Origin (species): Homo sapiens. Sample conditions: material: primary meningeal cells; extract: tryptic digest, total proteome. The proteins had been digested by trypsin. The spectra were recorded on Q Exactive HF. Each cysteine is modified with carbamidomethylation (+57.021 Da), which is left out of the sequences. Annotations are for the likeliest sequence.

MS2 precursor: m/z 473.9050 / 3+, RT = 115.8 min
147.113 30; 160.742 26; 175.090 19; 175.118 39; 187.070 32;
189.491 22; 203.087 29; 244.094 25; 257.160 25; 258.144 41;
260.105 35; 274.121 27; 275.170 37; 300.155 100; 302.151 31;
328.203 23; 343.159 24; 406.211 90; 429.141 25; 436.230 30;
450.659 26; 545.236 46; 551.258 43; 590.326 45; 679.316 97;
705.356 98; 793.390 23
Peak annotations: y1 = 147.11, y2 = 275.17, y3 = 406.21, y5 = 590.33, y6 = 705.36, b2 = 203.09, b3 = 302.15, b5 = 545.24, y2-18 = 257.16, y2-17 = 258.14, y10-17(2+) = 551.26, a2 = 175.09, int DA = 187.07, int MQ = 260.11, int DAL = 300.16, int VQD = 343.16
Peptide call: MAVQDAVDALMQK (very high, 99%)
Modified residues: none | Elemental formula: C59H102N16O20S2 | Mass error: +2.4 ppm | Protein's organism: Homo sapiens | Measured neutral mass: 1418.693 Da